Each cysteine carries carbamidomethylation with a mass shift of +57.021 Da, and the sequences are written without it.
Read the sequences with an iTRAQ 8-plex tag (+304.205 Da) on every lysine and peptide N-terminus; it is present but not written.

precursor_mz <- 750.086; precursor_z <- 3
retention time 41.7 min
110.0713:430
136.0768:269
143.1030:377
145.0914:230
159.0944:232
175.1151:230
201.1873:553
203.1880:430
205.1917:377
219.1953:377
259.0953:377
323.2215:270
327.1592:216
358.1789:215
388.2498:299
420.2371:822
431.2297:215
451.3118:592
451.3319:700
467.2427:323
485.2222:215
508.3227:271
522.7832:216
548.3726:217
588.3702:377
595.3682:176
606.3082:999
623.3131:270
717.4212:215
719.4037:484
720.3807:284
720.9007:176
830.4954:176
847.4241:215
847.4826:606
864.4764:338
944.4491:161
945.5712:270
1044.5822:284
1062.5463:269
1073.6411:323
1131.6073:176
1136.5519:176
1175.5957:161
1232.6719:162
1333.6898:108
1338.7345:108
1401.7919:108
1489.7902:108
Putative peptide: DWIQNTLGVSLEHK
Conf.: 99%
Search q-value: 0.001; Protein's organism: Felis catus; Precursor neutral mass: 2247.236 Da
Labelled peaks:
Imm-H 110.0713
Imm-W 159.0944
b1 420.2371
y1 451.3118
y2 588.3702
b2 606.3082
y3 717.4212
b3 719.4037
y4 830.4954
b6 1062.5463
y7 1073.6411
b8 1232.6719
y10 1401.7919

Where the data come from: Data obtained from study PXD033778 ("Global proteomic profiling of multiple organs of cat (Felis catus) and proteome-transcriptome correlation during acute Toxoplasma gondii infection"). Taxon: Felis catus. The sample: time: 7 days post-infection. The digestion used trypsin. The instrument in this experiment was TripleTOF 5600.